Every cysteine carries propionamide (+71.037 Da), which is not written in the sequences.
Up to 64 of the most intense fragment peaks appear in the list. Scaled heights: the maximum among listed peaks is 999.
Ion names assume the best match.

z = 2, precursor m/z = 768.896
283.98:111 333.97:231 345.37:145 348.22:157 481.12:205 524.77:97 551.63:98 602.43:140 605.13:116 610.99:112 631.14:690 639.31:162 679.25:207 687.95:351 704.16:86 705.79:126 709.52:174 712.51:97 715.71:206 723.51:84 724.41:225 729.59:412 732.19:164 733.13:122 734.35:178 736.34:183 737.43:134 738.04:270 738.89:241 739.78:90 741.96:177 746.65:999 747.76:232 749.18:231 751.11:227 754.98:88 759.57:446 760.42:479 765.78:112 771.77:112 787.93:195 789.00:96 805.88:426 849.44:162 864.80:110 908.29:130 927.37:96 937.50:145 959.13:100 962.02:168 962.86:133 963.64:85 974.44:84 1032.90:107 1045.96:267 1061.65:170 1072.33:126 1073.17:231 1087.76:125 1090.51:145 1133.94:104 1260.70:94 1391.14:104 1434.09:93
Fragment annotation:
348.22 y_3 +NSK
605.13 y_5 +EK
734.35 y_6 +E
849.44 y_7 +D
1090.51 y_9 +QL
602.43 y_10^2 +I
1260.70 y_11 +G
631.14 y_11^2
333.97 b_3 +YLG
759.57 parent-H2O^2
Suggested sequence: YLGIQLDEEKNSK
Confidence: very high, 99%
Other candidates: -
PTMs: none
Formula: C67H109N17O24
Theoretical neutral mass: 1535.7831 Da
Share of listed intensity explained: 19%
Protein match: Acetate kinase (ackA, A0A4P9CFG8)
Measured neutral mass: 1535.777 Da
Stretches of unproven order: Y1-L2, Q5-L6, E9-K10, N11-K13

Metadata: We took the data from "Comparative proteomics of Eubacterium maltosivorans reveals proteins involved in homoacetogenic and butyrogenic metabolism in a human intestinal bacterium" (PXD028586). Sample origin: Eubacterium maltosivorans. Sample details: material: cells; time: late exponential phase. For digestion, trypsin was used. Run on LTQ Orbitrap, fragmented with CID. Fragments were measured at unit resolution, so match them within 0.5 m/z.